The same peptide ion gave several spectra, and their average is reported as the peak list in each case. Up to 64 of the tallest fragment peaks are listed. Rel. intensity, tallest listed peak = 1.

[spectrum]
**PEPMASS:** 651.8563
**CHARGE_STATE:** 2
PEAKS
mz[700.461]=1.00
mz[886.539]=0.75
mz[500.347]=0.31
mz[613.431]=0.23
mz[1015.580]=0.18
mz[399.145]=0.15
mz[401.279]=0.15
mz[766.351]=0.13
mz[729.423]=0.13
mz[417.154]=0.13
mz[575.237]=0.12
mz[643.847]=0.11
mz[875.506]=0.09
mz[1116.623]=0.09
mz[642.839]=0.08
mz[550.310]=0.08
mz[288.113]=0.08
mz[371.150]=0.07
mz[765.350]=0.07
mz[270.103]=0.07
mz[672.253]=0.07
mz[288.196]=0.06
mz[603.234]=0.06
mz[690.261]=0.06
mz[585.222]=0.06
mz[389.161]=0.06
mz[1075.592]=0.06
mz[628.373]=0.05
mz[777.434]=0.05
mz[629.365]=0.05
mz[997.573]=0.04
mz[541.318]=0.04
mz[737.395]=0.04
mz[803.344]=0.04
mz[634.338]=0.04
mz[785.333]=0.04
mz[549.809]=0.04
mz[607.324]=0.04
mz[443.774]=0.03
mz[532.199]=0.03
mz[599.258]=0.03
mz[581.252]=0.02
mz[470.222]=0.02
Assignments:
b(3)-H2O: 270.103
b(3): 288.113
y(2): 288.196
a(4): 389.161
b(4)-H2O: 399.145
y(3): 401.279
b(4): 417.154
y(7)++: 443.774
y(4): 500.347
internal DTEW: 532.199
y(9)-H2O++: 549.809
y(9)-NH3++: 550.310
a(5): 575.237
b(5)-H2O: 585.222
b(5): 603.234
y(10)-H2O++: 607.324
y(5): 613.431
prec-H2O++: 642.839
b(6)-H2O: 672.253
b(6): 690.261
y(6): 700.461
b(7)-H2O: 785.333
b(7): 803.344
y(7): 886.539
y(8)-H2O: 997.573
y(8): 1015.580
y(9): 1116.623
Best candidate: ADTEWSIVLLR (very high)
Modified residues: none; Calculated mass: 1301.6980 Da; Intensity explained: 80%; Backbone bonds with an ion: 8 of 10; Order taken from the database: A1-D2, L10-R11

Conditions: The biological source of the sample is Zea mays. Precursor fragmentation: CID.